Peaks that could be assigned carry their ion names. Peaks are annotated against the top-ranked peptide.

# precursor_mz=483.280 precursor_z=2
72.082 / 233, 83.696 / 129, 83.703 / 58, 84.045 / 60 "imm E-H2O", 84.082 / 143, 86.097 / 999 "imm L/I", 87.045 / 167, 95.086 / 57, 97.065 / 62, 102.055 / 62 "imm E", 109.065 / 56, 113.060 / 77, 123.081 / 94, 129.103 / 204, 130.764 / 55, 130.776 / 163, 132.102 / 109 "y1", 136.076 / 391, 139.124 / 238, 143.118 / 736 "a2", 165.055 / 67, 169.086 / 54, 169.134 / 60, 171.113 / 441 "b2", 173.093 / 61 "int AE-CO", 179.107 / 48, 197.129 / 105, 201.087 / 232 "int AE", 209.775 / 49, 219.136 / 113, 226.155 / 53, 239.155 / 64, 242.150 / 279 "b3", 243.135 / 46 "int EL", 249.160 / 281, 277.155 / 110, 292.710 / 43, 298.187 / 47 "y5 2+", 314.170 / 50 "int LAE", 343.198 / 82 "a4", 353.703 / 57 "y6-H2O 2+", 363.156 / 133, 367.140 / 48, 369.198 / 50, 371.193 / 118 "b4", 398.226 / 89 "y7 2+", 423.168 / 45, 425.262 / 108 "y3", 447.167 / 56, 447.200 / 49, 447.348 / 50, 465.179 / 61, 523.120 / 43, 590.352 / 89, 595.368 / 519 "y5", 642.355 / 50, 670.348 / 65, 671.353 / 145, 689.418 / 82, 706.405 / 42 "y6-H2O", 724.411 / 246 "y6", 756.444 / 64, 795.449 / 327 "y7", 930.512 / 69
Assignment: GLAELGHRL
Reliability: 0.99
PTMs: none
Chemical formula: C42H72N14O12
Theoretical neutral mass: 964.5454 Da
Intensity explained: 52%
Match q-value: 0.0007
Taxon: Homo sapiens
Order taken from the database: G1-L2, L5-G6, H7-R8

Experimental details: The specimen is from Homo sapiens. Sample conditions: material: leukemic blasts; clinical group: acute myeloid leukemia; extract: MHC class I peptides. Prep note: protease digestion skipped. Acquisition instrument: Q Exactive HF.